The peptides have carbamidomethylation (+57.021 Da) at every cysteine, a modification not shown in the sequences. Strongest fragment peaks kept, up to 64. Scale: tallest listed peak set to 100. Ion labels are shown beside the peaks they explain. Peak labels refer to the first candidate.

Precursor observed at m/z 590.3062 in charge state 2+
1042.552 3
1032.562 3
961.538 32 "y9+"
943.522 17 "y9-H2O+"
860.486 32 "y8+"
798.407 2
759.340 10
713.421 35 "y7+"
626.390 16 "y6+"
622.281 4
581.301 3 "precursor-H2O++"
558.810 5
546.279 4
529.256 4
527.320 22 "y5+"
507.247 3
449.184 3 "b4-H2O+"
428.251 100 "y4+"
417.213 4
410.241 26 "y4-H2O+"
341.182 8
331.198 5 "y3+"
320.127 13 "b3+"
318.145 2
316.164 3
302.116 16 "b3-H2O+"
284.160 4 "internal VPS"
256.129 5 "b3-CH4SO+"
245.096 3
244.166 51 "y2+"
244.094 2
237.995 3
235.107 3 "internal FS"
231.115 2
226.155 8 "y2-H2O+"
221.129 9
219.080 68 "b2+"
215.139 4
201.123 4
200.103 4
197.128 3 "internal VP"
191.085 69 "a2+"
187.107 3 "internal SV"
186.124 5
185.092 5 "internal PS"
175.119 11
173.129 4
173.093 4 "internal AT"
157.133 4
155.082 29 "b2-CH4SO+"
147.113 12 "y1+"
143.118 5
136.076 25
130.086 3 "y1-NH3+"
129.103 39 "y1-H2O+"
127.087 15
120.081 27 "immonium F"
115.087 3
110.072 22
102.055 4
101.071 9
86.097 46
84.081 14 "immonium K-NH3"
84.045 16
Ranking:
1) M[Oxidation]ATFSVVPSPK - 99%
Modified residues: oxidation on M1
Formula: C53H86N12O16S
Monoisotopic mass: 1178.6005 Da
Precursor error: -2.3 ppm
Explained intensity: 72%
Cleavages seen: 9 of 10
Neutral mass: 1178.598 Da
Peptide ends: one end was not made by the enzyme
Order taken from the database: M1-A2

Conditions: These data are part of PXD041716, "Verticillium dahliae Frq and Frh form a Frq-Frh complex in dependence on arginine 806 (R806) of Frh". Sample origin: Verticillium dahliae JR2. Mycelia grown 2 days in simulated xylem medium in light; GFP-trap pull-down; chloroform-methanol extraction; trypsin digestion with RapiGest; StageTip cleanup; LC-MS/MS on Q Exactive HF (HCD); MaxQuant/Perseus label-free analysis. Sample details: strain: JR2; material: mycelium; medium: simulated xylem medium; time: 2 days; extract: GFP pull-down eluate. Proteolysis was carried out with trypsin. MS used: Q Exactive HF. Fragments with a clear isotope pattern were recalculated as singly charged ions.